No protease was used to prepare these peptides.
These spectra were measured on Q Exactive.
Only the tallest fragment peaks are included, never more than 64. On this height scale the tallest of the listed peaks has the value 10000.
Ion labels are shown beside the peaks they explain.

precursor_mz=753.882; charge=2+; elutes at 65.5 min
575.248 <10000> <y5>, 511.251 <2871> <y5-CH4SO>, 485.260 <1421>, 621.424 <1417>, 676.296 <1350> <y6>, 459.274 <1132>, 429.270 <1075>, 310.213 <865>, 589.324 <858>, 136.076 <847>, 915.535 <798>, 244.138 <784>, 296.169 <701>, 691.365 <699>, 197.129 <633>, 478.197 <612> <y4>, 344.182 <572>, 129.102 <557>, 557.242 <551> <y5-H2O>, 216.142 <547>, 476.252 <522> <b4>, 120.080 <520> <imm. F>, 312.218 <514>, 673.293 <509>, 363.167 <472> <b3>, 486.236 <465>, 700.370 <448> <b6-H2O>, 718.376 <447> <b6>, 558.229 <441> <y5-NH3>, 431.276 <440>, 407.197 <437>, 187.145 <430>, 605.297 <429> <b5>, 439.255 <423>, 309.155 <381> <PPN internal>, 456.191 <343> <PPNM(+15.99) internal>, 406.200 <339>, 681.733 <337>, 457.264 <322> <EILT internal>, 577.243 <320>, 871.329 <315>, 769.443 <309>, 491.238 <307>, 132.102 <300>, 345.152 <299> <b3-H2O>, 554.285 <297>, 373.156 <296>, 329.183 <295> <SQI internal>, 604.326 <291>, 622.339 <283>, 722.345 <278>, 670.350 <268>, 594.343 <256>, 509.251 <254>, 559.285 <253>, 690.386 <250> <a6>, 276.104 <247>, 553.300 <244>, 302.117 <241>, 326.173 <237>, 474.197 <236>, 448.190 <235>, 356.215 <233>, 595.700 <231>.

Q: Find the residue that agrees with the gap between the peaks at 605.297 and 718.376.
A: Here the gap is 113.079, a match for leucine or isoleucine (L/I) with its residue mass of 113.084.

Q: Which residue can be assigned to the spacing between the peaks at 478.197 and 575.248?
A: The match is proline (P): gap 97.051, residue mass 97.053.

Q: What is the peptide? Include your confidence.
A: FSQIEILTPPNM(+15.99)T
How sure: 99%

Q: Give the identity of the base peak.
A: The ion y5 accounts for m/z 575.248: the last 5 residues (PPNMT), charge 1+.

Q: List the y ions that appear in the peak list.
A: y4, y5 and y6.